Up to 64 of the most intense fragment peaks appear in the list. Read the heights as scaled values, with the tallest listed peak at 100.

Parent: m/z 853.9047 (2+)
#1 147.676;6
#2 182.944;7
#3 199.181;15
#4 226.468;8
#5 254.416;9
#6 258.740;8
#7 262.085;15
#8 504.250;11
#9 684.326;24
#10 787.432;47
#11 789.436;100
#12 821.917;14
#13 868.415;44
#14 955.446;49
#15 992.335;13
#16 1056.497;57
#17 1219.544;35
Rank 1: ILM[Oxidation]NYTSPSPHDSTK
How sure: 90%
Other possibilities: none close
PTMs: oxidation on M3
Formula: C73H115N19O26S
Theoretical neutral mass: 1705.7981 Da
Backbone bonds with an ion: 5 of 14
Marked peaks:
199.18 → a2
262.09 → M[Oxidation]N internal
684.33 → y6
868.42 → y8
955.45 → y9
1056.50 → y10
1219.54 → y11

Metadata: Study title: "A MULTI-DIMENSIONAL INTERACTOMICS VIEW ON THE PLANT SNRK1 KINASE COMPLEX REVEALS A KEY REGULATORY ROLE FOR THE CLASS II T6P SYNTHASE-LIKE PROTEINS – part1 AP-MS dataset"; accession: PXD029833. The sample derives from Arabidopsis thaliana. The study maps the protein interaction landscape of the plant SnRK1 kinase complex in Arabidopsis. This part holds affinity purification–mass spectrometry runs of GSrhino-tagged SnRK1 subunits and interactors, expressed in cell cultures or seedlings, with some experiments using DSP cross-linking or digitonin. The digestion used trypsin.